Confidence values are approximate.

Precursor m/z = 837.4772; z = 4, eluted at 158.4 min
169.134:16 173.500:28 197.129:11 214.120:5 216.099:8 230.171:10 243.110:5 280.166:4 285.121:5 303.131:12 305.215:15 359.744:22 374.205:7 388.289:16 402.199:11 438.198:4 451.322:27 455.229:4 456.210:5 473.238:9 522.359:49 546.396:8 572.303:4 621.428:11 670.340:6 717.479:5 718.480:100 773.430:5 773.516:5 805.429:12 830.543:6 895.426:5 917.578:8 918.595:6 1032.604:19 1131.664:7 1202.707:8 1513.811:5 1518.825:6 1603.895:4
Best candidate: STNVAVDSGGGLLK[TMTpro]PTVASQNQSLPVAK[TMTpro] - 90%
Molecular formula: C133[13C]14H250N36[15N]4O47; Theoretical neutral mass: 3345.8753 Da; Matched intensity: 68%; Bonds covered: 10 of 27; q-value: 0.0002; Stretches of unproven order: S1-N3, D7-K14, P15-Q22, S23-L24
Fragment ions: 451.322: y1 +K[TMTpro], 522.359: y2 +A, 621.428: y3 +V, 718.480: y4 +P, 359.744: y4 2+, 918.595: y6 +SL, 303.131: b3 +STN, 402.199: b4 +V, 473.238: b5 +A, 572.303: b6 +V, 1603.895: b14, 285.121: b3-H2O, 455.229: b5-H2O, 456.210: b5-NH3, 374.205: a4, 169.134: int. PV-CO, 197.129: int. PV, 214.120: int. NV, 216.099: int. TN, 243.110: int. QN, 546.396: int. LK[TMTpro], 305.215: tag ion

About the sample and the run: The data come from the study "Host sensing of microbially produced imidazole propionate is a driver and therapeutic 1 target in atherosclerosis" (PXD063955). Source species: Mus musculus. Proteolysis was carried out with trypsin. Setup: Orbitrap Fusion, HCD.